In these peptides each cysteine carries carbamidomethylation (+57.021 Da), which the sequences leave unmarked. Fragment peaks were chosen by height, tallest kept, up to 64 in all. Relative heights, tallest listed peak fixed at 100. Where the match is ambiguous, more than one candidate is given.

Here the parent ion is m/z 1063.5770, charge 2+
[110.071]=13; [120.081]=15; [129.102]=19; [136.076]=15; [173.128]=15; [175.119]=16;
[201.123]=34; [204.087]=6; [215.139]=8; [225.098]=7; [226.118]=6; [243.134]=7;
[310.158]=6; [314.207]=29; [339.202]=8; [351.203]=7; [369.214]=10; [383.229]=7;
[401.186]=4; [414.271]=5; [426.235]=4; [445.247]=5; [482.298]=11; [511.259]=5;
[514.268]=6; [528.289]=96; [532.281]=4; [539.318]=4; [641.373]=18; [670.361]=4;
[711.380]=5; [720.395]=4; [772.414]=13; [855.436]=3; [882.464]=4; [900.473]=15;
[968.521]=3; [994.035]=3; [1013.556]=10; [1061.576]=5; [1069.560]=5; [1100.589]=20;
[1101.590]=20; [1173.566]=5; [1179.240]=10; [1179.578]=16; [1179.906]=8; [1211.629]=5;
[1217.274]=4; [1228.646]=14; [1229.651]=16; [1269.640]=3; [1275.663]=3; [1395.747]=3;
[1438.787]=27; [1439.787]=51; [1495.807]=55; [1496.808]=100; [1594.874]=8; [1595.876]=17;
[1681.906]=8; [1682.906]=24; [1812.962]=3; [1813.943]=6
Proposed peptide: SLLMSVGPIQSLQMLPQQR
Probability correct: 0.99
Mods: none | Bonds covered: 14 of 18 | Protein: RNA-binding protein 33 (RBM33, Q96EV2) | Protein's organism: Homo sapiens | Stretches of unproven order: S1-L2, P8-I9, P16-Q18
Peak annotations:
mz,ion
173.128,a2
175.119,y1
201.123,b2
226.118,PQ internal
314.207,b3
339.202,PIQ internal
426.235,PIQS internal
445.247,b4
511.259,y4-NH3
514.268,b5-H2O
528.289,y4
532.281,b5
539.318,PIQSL internal
641.373,y5
670.361,b7-H2O
711.380,y12-NH3(2+)
772.414,y6
900.473,y7
1013.556,y8
1100.589,y9
1101.590,y9 iso1
1211.629,y10-NH3
1228.646,y10
1229.651,y10 iso1
1438.787,y12
1495.807,y13
1594.874,y14
1681.906,y15
1812.962,y16

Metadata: This one is from Homo sapiens. The study asks how cells balance plasma membrane budding and late endosome fusion in extracellular vesicle release, following up a CRISPRa screen that identified MARCKSL1 as a regulator of CD63 surface display. These runs are gel bands from TurboID proximity biotinylation pull-downs used to find MARCKSL1 interaction partners in human cells. The proteins were cleaved with trypsin. Peptides were fragmented with HCD.